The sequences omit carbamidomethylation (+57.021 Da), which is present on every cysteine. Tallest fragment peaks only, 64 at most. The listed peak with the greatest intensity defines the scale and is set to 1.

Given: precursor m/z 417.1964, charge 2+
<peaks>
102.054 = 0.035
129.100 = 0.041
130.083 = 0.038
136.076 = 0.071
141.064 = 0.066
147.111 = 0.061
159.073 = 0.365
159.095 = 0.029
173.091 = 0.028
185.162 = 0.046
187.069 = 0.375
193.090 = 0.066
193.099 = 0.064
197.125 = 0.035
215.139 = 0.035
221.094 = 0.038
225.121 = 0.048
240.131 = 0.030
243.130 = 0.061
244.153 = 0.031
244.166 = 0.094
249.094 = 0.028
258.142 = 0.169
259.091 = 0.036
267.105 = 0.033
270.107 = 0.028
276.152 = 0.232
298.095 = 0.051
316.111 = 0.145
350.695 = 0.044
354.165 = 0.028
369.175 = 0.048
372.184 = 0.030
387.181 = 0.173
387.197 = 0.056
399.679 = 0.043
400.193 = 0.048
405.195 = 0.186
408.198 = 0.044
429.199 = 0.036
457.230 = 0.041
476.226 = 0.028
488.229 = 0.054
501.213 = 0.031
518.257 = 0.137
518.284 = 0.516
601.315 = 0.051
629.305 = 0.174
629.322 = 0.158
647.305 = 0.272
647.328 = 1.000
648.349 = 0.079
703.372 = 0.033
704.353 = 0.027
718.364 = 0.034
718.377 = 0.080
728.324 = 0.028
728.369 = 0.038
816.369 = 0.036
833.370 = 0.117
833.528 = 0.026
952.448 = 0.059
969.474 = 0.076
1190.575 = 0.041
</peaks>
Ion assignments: 102.054 E immonium; 129.100 y1-H2O; 147.111 y1; 159.073 a2; 187.069 b2; 215.139 internal EL-CO; 225.121 internal EL-H2O; 243.130 internal EL; 258.142 y2-H2O; 259.091 internal EE; 276.152 y2; 316.111 b3; 387.181 y3-H2O; 405.195 y3; 408.198 prec-H2O++; 429.199 b4; 501.213 internal ELEE; 518.284 y4; 629.322 y5-H2O; 647.328 y5; 718.364 y6
Best match: DAELEEK (firm, 99%)
Modifications: none
Molecular formula: C34H56N8O16
Monoisotopic mass: 832.3814 Da
Error: -3.8 ppm
Backbone bonds with an ion: 6 of 6
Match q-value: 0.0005
Protein: Proline--tRNA ligase (proS, A0ABD7CC06)
Position in protein: 563-569
Measured neutral mass: 832.378 Da
Stretches of unproven order: none

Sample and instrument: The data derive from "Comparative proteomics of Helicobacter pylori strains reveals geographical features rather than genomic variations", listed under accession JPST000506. Experimental condition: organism: Helicobacter pylori. Digest: trypsin.